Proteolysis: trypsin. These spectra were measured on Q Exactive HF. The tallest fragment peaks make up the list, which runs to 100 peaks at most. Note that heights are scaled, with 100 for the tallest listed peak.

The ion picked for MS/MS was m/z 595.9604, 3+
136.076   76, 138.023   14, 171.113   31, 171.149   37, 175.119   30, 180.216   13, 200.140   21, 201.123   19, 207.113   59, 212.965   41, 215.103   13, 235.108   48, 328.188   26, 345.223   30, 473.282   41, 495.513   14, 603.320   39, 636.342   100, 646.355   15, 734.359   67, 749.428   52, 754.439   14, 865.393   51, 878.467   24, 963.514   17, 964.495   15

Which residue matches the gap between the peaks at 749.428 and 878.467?
gap=129.039; residue=glutamate (E); residue mass=129.043

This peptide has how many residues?
Length: 15 residues.

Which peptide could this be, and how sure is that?
AYVTEQDTEIYQGIR
Reliability: very high

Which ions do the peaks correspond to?
136.076 = imm(Y), 171.113 = internal GI, 175.119 = y1, 201.123 = internal VT, 207.113 = a2, 235.108 = b2, 345.223 = y3, 473.282 = y4, 636.342 = y5, 749.428 = y6, 878.467 = y7